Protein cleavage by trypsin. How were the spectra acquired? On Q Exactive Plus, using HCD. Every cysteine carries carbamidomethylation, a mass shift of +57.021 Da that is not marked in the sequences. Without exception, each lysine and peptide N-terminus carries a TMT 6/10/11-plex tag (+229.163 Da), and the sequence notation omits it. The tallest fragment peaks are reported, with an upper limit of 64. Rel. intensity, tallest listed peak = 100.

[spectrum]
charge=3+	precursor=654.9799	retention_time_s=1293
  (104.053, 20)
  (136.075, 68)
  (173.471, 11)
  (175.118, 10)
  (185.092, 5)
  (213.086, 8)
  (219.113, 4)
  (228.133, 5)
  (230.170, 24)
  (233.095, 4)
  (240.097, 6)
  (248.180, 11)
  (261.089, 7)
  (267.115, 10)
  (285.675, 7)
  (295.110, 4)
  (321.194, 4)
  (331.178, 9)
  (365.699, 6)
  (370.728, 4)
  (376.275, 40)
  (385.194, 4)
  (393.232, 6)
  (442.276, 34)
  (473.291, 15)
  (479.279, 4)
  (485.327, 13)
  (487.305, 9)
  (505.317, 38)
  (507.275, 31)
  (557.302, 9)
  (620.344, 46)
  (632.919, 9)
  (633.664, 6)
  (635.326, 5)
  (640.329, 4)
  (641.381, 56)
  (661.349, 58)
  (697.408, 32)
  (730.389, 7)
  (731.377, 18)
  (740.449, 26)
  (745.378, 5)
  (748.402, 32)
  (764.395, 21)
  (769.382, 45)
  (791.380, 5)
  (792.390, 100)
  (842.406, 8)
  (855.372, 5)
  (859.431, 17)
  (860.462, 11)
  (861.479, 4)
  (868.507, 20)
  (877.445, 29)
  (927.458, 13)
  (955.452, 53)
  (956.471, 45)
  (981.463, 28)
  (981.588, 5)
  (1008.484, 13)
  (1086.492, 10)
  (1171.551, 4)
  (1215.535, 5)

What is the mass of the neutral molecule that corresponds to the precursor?
1961.918 Da; that is (m/z − 1.00728) times 3.

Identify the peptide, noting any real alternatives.
YNPGMYMEQDEK [99%]

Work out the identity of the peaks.
376.275 -> y1 | 505.317 -> y2 | 620.344 -> y3 | 748.402 -> y4 | 877.445 -> y5 | 1008.484 -> y6 | 1171.551 -> y7 | 393.232 -> b1 | 507.275 -> b2 | 661.349 -> b4 | 792.390 -> b5 | 955.452 -> b6 | 1086.492 -> b7 | 1215.535 -> b8 | 487.305 -> y2-18 | 730.389 -> y4-18 | 731.377 -> y4-17 | 365.699 -> y4-18^2 | 859.431 -> y5-18 | 479.279 -> a2 | 764.395 -> a5 | 927.458 -> a6 | 233.095 -> int ME-28 | 261.089 -> int ME | 267.115 -> int MY-28 | 295.110 -> int MY | 104.053 -> Imm-M | 136.075 -> Imm-Y | 230.170 -> tag ion
Likely interfering peptide: IAAPDYM(ox)PNDQDVLR [z=3] - 175.118 -> y1 | 485.327 -> b3 | 697.408 -> b5 | 745.378 -> y6 | 956.471 -> y8